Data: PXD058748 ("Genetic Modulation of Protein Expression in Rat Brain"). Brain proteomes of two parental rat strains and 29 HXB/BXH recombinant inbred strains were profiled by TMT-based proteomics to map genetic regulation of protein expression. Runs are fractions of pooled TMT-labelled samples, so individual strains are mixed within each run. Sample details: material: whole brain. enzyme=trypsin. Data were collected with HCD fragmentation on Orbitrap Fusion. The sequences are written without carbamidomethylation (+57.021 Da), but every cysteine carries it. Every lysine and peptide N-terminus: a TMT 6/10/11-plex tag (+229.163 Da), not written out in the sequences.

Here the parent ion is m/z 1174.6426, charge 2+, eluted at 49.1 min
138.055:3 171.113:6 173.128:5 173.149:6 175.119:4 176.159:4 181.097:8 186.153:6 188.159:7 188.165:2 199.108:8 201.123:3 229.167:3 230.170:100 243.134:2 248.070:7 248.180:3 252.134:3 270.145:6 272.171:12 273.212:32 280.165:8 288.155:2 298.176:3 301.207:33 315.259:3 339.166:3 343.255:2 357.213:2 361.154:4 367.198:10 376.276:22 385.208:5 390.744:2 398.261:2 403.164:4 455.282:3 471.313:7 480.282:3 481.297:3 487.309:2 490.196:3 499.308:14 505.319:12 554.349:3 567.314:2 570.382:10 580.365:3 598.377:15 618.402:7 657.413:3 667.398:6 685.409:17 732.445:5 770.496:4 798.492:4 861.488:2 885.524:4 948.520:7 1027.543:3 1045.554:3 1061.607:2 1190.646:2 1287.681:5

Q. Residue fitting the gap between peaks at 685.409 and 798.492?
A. The peaks are 113.083 apart, matching leucine or isoleucine (L/I) with residue mass 113.084.

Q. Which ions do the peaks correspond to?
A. y1 376.276; y2 505.319; y3 618.402; y4 732.445; y5 861.488; y6 948.520; y7 1061.607; y8 1190.646; b1 301.207; b2 398.261; b3 499.308; b4 598.377; b5 685.409; b6 798.492; b7 885.524; b8 1045.554; b10 1287.681; y2-18 487.309; b3-18 481.297; b4-18 580.365; b5-18 667.398; b8-18 1027.543; a1 273.212; a3 471.313; a4 570.382; a5 657.413; a6 770.496; int PT-28 171.113; int TV-28 173.128; int PT-18 181.097; int PT 199.108; int TV 201.123; int LE 243.134; int SC 248.070; int TVS-18 270.145; int PTV-18 280.165; int TVS 288.155; int PTV 298.176; int ISC 361.154; int PTVS 385.208; int CLE 403.164; int SCLE 490.196; intact tag 230.170

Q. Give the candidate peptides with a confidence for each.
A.
1. APTVSISCLELSENLEK | 99%

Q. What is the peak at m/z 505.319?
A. m/z 505.319 is due to y2, that is, the last 2 residues (EK), charge 1+.